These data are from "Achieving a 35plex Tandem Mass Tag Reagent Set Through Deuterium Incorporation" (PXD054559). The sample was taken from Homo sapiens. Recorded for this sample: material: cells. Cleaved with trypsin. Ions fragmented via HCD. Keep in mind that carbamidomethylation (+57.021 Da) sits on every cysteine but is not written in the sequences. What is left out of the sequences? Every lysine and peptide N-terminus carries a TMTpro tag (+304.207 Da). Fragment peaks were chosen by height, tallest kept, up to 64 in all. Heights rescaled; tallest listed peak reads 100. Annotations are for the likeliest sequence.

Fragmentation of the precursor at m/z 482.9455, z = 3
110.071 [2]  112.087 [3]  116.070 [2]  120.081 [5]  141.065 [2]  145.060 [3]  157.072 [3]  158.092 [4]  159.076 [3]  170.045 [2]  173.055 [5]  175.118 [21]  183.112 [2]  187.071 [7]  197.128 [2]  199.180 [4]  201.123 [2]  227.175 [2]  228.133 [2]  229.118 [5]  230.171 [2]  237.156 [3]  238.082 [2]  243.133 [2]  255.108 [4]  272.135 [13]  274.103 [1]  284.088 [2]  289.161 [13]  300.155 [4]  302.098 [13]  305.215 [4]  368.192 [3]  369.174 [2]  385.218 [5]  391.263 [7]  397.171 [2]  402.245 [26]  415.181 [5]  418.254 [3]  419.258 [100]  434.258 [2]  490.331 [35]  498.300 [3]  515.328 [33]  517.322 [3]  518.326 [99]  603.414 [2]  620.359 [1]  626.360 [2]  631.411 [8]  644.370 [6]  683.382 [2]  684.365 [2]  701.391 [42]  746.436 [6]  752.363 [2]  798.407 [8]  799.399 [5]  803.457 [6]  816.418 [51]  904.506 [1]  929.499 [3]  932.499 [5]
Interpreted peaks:
- imm(R-17), 112.087
- int DG-28, 145.060
- y1-17, 158.092
- int GE-28, 159.076
- int DG, 173.055
- y1, 175.118
- int GE, 187.071
- int LL-28, 199.180
- int LD-28, 201.123
- int LL, 227.175
- int LN, 228.133
- int LD, 229.118
- int EL, 243.133
- y2-17, 272.135
- int DGE-18, 284.088
- y2, 289.161
- int GEL, 300.155
- int DGE, 302.098
- tag ion, 305.215
- y3-17, 385.218
- a1, 391.263
- y3, 402.245
- int LDGE, 415.181
- b1, 419.258
- a2, 490.331
- y4-17, 498.300
- y4, 515.328
- b2, 518.326
- a3, 603.414
- y5-18, 626.360
- b3, 631.411
- y5, 644.370
- y6-18, 683.382
- y6-17, 684.365
- y6, 701.391
- b4, 746.436
- y7-18, 798.407
- y7-17, 799.399
- b5, 803.457
- y7, 816.418
- a6, 904.506
- y8, 929.499
- b6, 932.499
Suggested sequence: NVLDGELLNR (0.99)
Explained intensity: 92%
Bonds covered: 9 of 9
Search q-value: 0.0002
Measured neutral mass: 1445.815 Da
Residues the ladder does not order: none